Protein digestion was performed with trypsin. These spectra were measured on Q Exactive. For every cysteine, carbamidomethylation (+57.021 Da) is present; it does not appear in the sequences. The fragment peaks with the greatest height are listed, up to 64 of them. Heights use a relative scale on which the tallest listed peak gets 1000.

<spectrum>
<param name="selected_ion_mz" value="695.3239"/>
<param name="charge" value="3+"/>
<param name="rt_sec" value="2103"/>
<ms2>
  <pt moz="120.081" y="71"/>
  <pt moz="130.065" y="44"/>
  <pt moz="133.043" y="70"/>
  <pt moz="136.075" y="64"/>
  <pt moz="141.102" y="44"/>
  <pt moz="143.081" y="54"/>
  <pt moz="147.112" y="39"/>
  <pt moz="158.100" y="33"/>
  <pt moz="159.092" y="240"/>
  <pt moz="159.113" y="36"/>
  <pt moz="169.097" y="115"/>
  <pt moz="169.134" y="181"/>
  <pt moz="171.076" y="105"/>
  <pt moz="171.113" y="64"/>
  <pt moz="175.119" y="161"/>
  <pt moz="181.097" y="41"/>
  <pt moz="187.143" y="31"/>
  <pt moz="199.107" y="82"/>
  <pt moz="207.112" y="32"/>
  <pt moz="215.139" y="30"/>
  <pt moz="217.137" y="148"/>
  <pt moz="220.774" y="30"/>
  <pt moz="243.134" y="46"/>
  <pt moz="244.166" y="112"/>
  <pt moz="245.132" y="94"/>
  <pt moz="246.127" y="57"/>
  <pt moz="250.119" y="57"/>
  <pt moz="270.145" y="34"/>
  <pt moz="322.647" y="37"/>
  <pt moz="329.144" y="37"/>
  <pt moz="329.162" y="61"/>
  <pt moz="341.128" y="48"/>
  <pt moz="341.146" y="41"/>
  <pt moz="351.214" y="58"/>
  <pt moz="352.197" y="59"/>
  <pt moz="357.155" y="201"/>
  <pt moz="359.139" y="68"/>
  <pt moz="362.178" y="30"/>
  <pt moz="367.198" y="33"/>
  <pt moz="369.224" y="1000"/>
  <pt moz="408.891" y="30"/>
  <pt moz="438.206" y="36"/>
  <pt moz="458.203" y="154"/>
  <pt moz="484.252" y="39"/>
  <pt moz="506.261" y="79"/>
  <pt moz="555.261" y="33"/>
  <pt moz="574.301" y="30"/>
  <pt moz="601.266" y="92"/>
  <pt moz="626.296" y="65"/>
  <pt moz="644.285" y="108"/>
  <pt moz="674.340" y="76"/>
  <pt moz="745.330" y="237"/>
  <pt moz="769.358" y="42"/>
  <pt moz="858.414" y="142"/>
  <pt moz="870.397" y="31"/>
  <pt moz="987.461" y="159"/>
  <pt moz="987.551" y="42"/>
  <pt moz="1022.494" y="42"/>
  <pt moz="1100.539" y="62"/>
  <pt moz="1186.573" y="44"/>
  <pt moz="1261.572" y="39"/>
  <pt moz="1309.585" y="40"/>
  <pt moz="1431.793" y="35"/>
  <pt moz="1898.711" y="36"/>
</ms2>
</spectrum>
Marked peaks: 133.043 -> immonium C(cam), 141.102 -> int(PA-CO), 143.081 -> a2, 159.092 -> immonium W, 169.097 -> int(PA), 171.076 -> b2, 171.113 -> int(TP-CO), 175.119 -> y1, 181.097 -> int(TP-H2O), 187.143 -> int(IT-CO), 199.107 -> int(TP), 215.139 -> int(IT), 243.134 -> int(IE), 270.145 -> int(TPA), 322.647 -> y5(2+), 329.162 -> a3, 341.128 -> int(PTC-H2O), 351.214 -> y3-H2O, 352.197 -> y3-NH3, 357.155 -> b3, 359.139 -> int(PTC), 367.198 -> int(TPAP), 369.224 -> y3, 458.203 -> b4, 484.252 -> y4, 555.261 -> b5, 601.266 -> int(PTCIE), 626.296 -> b6, 644.285 -> y5, 745.330 -> y6, 858.414 -> y7, 987.461 -> y8, 1100.539 -> y9
Ranking:
#1 [Delta:H(2)C(2)]-SGWTPAPTCIEITCDPPR | 90%
Mods: an acetaldehyde adduct on the N-terminus
Calculated mass: 2082.9503 Da
Explained intensity: 69%
Measured neutral mass: 2082.950 Da